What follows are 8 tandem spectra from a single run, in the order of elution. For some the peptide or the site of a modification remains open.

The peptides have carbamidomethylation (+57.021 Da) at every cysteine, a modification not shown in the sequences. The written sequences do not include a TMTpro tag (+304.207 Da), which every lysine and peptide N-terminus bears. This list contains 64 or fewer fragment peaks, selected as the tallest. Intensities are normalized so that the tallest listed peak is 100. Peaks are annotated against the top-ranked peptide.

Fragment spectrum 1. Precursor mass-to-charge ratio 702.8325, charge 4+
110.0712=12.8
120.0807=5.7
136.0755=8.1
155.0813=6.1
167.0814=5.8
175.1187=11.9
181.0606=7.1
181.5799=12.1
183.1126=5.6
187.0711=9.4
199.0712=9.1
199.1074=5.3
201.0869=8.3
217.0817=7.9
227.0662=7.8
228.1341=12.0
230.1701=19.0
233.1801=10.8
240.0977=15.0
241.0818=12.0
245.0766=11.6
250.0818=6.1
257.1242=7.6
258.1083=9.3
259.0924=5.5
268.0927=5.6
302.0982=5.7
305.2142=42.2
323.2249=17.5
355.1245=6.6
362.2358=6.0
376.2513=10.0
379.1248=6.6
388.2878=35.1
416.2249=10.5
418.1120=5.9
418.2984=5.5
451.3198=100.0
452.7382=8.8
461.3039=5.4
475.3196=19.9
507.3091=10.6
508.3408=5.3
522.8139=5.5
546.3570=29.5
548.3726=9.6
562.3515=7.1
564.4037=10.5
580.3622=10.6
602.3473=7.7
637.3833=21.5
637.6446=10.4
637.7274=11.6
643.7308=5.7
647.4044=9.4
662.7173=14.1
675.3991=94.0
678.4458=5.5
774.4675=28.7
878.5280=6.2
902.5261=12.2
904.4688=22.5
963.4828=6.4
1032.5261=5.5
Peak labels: int GEA-H2O (240.0977), int GEA (258.1083), int DGE (302.0982), intact tag (305.2142), b1 (362.2358), y1 (451.3198), b2 (475.3196), b3 (546.3570), y2-H2O (562.3515), y2 (580.3622), y3 (637.3833), a4 (647.4044), b4 (675.3991), b5 (774.4675), b6 (902.5261)
Assignment: GLAEVQQDGEAEEGATS[Phospho]DGEK
ID confidence: 0.50
Alternatives: GLAEVQQDGEAEEGAT[Phospho]SDGEK - 0.35

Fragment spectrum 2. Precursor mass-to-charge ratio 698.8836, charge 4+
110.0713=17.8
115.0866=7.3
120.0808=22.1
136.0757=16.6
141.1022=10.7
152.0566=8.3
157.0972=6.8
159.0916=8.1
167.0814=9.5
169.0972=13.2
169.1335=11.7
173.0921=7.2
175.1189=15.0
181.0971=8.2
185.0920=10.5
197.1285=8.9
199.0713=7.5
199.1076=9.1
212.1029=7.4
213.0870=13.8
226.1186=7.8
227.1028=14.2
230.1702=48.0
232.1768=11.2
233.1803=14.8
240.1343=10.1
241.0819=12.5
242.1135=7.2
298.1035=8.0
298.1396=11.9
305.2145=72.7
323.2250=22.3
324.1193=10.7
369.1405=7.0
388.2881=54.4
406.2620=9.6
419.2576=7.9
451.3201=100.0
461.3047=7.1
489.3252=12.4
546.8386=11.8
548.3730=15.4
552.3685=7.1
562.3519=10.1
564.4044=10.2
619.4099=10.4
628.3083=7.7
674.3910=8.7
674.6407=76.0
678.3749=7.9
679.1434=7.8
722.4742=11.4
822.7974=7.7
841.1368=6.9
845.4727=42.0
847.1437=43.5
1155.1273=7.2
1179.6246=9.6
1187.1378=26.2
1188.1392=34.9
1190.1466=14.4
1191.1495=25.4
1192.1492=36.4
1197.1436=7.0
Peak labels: imm. F (120.0808), intact tag (305.2145), b1 (419.2576), y1 (451.3201), y6²⁺ (489.3252), y7²⁺ (546.8386), y2 (564.4044), prec-H3PO4⁴⁺ (674.3910), b4 (678.3749), y4 (722.4742)
Assignment: NSATFKS[Phospho]FEDRVGTIK
ID confidence: 0.60
Alternatives: NS[Phospho]ATFKSFEDRVGTIK - 0.20; NSAT[Phospho]FKSFEDRVGTIK - 0.05

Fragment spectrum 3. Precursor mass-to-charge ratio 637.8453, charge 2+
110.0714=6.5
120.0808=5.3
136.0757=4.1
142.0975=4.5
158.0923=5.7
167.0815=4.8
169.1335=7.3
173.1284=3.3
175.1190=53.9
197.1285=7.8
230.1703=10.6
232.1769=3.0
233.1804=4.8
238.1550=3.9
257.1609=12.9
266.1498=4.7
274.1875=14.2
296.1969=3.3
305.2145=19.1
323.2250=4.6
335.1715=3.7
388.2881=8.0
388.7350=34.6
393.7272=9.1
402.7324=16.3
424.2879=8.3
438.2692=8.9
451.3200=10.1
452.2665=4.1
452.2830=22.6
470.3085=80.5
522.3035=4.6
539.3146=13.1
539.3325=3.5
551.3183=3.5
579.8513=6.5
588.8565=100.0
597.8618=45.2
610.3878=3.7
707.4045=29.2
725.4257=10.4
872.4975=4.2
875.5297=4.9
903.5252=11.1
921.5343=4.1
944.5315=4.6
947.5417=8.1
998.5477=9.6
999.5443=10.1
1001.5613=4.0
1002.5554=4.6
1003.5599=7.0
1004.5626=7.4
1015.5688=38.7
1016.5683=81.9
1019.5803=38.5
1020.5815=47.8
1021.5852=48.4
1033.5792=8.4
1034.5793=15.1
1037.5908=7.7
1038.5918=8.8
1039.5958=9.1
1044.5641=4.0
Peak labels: imm. F (120.0808), y1-NH3 (158.0923), y1 (175.1190), y2-NH3 (257.1609), y2 (274.1875), int PVV (296.1969), intact tag (305.2145), a1 (424.2879), b1 (452.2830), y4 (470.3085), b2 (539.3146), y5-H3PO4 (539.3325), prec-H3PO4²⁺ (588.8565), a3 (610.3878), b4-H3PO4 (707.4045), y7-H3PO4 (725.4257), b6-H3PO4 (903.5252)
Assignment: FSVS[Phospho]PVVR
ID confidence: 0.99

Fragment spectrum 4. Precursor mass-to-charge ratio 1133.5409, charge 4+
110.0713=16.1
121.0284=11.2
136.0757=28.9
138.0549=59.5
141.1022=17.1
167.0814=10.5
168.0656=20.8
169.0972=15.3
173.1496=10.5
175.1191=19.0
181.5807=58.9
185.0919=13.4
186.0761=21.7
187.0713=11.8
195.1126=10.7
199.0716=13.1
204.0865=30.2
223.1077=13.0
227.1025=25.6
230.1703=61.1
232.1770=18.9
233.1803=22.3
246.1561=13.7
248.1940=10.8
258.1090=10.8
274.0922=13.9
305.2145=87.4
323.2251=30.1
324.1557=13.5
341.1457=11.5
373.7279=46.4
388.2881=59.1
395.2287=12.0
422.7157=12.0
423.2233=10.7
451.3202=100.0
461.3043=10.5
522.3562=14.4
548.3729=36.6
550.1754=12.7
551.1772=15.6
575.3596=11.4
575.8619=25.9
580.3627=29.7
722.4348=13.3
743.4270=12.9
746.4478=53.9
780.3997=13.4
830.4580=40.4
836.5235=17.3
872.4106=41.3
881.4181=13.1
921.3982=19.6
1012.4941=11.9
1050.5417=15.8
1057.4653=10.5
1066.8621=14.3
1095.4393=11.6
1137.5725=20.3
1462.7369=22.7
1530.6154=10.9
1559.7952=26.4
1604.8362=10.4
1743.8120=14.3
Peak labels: imm. Y (136.0757), intact tag (305.2145), int PPE (324.1557), b4-H3PO4²⁺ (373.7279), b4²⁺ (422.7157), int PPEV (423.2233), y1 (451.3202), y2 (580.3627), y3 (743.4270), b4-H3PO4 (746.4478), y11²⁺ (780.3997), y4 (830.4580), b13-H3PO4²⁺ (872.4106), b13²⁺ (921.3982), y6 (1050.5417), y7 (1137.5725), y10 (1462.7369), y11 (1559.7952), b13-H3PO4 (1743.8120)
Assignment: TTRT[Phospho]PEEGGYSYDISEKTTS[Phospho]PPEVSGYSYEK
ID confidence: 0.50
Alternatives: TTRT[Phospho]PEEGGYSYDIS[Phospho]EKTTSPPEVSGYSYEK - 0.10; TTRT[Phospho]PEEGGYSYDISEKT[Phospho]TSPPEVSGYSYEK - 0.10; T[Phospho]TRTPEEGGYSYDISEKTTS[Phospho]PPEVSGYSYEK - 0.05

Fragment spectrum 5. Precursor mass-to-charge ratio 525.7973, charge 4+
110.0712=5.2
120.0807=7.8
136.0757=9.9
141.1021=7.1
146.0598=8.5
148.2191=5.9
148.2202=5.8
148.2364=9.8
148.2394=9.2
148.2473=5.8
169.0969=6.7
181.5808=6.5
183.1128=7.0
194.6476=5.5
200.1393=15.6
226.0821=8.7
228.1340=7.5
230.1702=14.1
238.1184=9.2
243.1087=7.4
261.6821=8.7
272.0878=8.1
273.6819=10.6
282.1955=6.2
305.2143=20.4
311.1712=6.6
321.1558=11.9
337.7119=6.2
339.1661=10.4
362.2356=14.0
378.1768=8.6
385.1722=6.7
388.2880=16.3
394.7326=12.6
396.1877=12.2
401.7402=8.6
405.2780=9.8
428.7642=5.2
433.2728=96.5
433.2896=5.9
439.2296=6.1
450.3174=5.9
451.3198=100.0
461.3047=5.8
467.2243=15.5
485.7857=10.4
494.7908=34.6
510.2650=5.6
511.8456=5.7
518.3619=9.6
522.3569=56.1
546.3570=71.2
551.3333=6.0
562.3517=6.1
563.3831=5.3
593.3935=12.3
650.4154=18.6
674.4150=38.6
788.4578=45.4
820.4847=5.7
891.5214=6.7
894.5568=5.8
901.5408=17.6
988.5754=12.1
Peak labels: int PA-CO (141.1021), int PA (169.0969), int NI-CO (200.1393), int NI (228.1340), int QN (243.1087), y2²⁺ (261.6821), intact tag (305.2143), b1 (362.2356), a2 (405.2780), b2 (433.2728), y1 (451.3198), y8-H3PO4²⁺ (494.7908), a3 (518.3619), y2 (522.3569), b3 (546.3570), y9-H3PO4²⁺ (551.3333), y3 (593.3935), y4 (650.4154), b4 (674.4150), b5 (788.4578), y6-H3PO4 (820.4847), y7-H3PO4 (891.5214), b6 (901.5408), y8-H3PO4 (988.5754)
Assignment: GALQNIIPAS[Phospho]TGAAK
ID confidence: 0.70
Alternatives: GALQNIIPAST[Phospho]GAAK - 0.30

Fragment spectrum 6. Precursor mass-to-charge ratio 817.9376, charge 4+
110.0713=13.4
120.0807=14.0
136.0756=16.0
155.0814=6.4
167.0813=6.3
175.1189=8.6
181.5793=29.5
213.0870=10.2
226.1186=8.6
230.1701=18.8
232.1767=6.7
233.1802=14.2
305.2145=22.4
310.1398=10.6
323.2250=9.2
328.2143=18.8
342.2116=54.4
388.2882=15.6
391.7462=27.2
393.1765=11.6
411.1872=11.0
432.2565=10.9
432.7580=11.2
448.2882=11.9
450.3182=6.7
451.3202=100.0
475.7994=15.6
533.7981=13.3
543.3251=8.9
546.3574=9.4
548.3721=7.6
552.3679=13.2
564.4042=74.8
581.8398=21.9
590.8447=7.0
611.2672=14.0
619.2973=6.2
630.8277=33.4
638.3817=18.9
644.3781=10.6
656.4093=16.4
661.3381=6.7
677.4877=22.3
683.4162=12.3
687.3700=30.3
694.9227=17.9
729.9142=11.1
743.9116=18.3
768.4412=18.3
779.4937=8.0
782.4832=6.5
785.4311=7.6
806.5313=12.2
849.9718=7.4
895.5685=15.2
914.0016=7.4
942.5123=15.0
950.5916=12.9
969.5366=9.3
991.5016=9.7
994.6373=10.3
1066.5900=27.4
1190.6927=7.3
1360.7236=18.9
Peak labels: imm. Y (136.0756), int GP (155.0814), int PD (213.0870), intact tag (305.2145), int PPD (310.1398), int PPDT (411.1872), y1 (451.3202), b4-H3PO4²⁺ (475.7994), y2 (564.4042), b6-H3PO4²⁺ (581.8398), int PPDTAE (611.2672), b6²⁺ (630.8277), b7-H3PO4²⁺ (638.3817), y9²⁺ (644.3781), y3 (677.4877), b7²⁺ (687.3700), b8-H3PO4²⁺ (694.9227), b8²⁺ (743.9116), b9-H3PO4²⁺ (768.4412), y4 (806.5313), b10-H3PO4²⁺ (849.9718), b11-H3PO4²⁺ (914.0016), b12-H3PO4²⁺ (942.5123), b4-H3PO4 (950.5916), b12²⁺ (991.5016), y8 (1190.6927), b20-H3PO4²⁺ (1360.7236)
Assignment: GSKS[Phospho]PDLLM[Oxidation]YQGPPDTAEIIK
ID confidence: 0.90
Alternatives: GS[Phospho]KSPDLLM[Oxidation]YQGPPDTAEIIK - 0.10

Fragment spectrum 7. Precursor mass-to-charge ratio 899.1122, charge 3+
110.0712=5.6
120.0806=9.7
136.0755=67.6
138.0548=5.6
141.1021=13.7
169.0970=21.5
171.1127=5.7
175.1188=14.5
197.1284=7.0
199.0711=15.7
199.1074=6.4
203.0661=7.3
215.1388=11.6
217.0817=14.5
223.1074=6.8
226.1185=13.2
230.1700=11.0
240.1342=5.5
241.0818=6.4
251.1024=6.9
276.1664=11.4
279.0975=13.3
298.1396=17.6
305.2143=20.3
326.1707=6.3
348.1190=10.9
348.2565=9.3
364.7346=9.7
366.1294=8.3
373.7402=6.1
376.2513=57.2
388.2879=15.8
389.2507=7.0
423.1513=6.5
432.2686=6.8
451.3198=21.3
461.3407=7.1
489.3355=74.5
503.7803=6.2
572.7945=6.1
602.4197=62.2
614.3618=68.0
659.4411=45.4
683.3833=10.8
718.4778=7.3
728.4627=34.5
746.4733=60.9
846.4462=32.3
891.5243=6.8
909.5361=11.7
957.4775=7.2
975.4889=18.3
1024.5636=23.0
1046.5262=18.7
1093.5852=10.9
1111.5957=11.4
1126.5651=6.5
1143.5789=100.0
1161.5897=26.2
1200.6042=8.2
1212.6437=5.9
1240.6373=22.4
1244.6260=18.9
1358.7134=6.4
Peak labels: imm. Y (136.0755), int PA-CO (141.1021), int PA (169.0970), int LG (171.1127), y1 (175.1188), int LT-H2O (197.1284), int SE-H2O (199.0711), int TP (199.1074), int DS (203.0661), int LT (215.1388), int SE (217.0817), int SY-CO (223.1074), int PQ (226.1185), int SY (251.1024), y2 (276.1664), int YD (279.0975), int PAE (298.1396), intact tag (305.2143), int SYD-H2O (348.1190), a1 (348.2565), int SYD (366.1294), b1 (376.2513), y3 (389.2507), int GSYD (423.1513), a2 (461.3407), b2 (489.3355), b3 (602.4197), y5 (614.3618), b4 (659.4411), y6-H3PO4 (683.3833), a5 (718.4778), b5-H2O (728.4627), b5 (746.4733), y7-H3PO4 (846.4462), b6-H2O (891.5243), b6 (909.5361), y8-H3PO4 (975.4889), b7 (1024.5636), y9-H3PO4 (1046.5262), b8-H2O (1093.5852), b8 (1111.5957), y10-H3PO4 (1143.5789), a9 (1212.6437), b9 (1240.6373), y11-H3PO4 (1244.6260)
Assignment: AILGSYDSELTPAEYS[Phospho]PQLTR
ID confidence: 0.99

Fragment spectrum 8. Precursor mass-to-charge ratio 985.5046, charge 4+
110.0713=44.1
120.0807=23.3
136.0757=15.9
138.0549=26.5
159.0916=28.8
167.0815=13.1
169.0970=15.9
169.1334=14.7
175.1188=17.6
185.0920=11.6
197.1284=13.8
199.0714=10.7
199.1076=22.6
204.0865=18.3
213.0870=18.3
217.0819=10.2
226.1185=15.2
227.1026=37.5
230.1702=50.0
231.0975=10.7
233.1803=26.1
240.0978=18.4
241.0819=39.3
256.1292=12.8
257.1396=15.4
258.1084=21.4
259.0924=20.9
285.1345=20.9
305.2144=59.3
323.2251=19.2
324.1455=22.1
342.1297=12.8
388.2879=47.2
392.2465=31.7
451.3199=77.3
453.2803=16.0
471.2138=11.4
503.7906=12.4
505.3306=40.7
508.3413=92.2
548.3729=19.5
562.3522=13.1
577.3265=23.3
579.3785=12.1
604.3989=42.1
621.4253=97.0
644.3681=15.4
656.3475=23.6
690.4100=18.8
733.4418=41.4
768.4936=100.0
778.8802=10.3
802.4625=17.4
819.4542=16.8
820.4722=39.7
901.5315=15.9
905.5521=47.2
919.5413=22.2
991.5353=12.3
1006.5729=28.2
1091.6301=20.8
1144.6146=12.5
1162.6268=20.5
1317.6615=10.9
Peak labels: imm. H (110.0713), imm. F (120.0807), imm. W (159.0916), int ES-H2O (199.0714), int ES (217.0819), int EE-CO (231.0975), int EQ-H2O (240.0978), int EE-H2O (241.0819), int HF-CO (257.1396), int EQ (258.1084), int EE (259.0924), int HF (285.1345), intact tag (305.2144), int WH (324.1455), b1 (392.2465), y1 (451.3199), y5²⁺ (453.2803), int WHF (471.2138), b2 (505.3306), y2 (508.3413), int KE (562.3522), b3 (604.3989), y3 (621.4253), b4 (733.4418), y4 (768.4936), b5-H2O (802.4625), b5 (820.4722), b6-H2O (901.5315), y5 (905.5521), b6 (919.5413), b7 (1006.5729), y6 (1091.6301), b9-H3PO4 (1162.6268)
Assignment: SLVESVSSS[Phospho]PNKESNEEEQVWHFLGK
ID confidence: 0.70
Alternatives: SLVESVSS[Phospho]SPNKESNEEEQVWHFLGK - 0.20; SLVESVSSSPNKES[Phospho]NEEEQVWHFLGK - 0.05

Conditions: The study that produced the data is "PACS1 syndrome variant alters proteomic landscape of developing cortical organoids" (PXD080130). The sample was sourced from Homo sapiens. Sample conditions: material: cortical organoids. Enzyme: trypsin. Instrument: Orbitrap Fusion Lumos (fragmentation by HCD).